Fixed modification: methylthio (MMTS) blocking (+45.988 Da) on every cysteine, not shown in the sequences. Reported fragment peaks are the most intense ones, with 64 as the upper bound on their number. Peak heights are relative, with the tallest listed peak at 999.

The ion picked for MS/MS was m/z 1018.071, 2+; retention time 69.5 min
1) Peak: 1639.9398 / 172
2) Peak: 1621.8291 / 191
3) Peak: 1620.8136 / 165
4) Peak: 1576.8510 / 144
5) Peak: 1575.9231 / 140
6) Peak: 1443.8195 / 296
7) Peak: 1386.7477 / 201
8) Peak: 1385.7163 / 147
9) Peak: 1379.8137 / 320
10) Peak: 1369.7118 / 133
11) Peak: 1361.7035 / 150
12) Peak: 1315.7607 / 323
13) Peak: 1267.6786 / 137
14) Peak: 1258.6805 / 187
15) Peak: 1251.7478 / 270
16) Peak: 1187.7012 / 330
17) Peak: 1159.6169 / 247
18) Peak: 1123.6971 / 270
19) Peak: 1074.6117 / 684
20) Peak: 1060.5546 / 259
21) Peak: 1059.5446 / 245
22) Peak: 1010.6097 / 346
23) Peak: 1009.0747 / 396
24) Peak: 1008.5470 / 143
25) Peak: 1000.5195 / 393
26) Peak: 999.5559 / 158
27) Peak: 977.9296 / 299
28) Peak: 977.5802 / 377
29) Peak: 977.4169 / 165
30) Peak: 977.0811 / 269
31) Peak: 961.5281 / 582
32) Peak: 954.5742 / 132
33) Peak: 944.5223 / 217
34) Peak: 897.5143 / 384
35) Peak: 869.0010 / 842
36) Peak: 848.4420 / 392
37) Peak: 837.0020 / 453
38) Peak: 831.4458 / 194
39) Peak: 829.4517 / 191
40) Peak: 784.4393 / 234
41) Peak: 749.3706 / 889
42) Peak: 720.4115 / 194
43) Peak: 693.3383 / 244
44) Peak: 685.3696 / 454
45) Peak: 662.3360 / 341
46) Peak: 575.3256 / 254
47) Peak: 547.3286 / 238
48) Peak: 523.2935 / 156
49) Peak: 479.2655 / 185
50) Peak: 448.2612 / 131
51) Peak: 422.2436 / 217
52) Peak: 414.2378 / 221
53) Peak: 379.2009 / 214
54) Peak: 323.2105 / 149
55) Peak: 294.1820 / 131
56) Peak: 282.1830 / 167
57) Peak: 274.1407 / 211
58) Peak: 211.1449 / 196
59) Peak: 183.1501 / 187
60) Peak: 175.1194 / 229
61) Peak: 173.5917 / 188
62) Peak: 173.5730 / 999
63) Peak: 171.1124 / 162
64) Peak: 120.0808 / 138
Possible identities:
#1 QLGPPVQQIILVSPM(+15.99)GVSR | 99%
Mods: oxidation on M15 | Share of listed intensity explained: 52% | Source protein: General vesicular transport factor p115 (Uso1, Q9Z1Z0) | Location: 152-170 | Observed mass: 2034.127 Da
Fragment annotation: y1 +R 175.12; y6 662.34; y7 +S 749.37; y8 +V 848.44; y9 +L 961.53; y10 +I 1074.61; y11 +I 1187.70; y12 +Q 1315.76; y13 +Q 1443.82; y15 +PV 1639.94; y16^2+ +P 869.00; y17^2+ +G 897.51; b7 720.41; y7-CH4SO 685.37; y8-CH4SO 784.44; y10-CH4SO 1010.61; y11-CH4SO 1123.70; y13-CH4SO 1379.81; y16-CH4SO^2+ 837.00; b4-NH3 379.20; b6-NH3 575.33; b8-NH3 831.45; b9-NH3 944.52; precursor-H2O^2+ 1009.07; internal PPVQ 422.24

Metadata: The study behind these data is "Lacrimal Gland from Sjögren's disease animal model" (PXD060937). Material from Mus musculus was analysed. Experimental condition: material: lacrimal gland; strain: NOR/LtJ (NOD-derived); health: Sjögren's disease model (dry eye); time: 38 weeks of age; extract: urea lysate, S-Trap tryptic digest. enzyme=trypsin. Instrument and fragmentation method: Orbitrap Fusion ETD, HCD.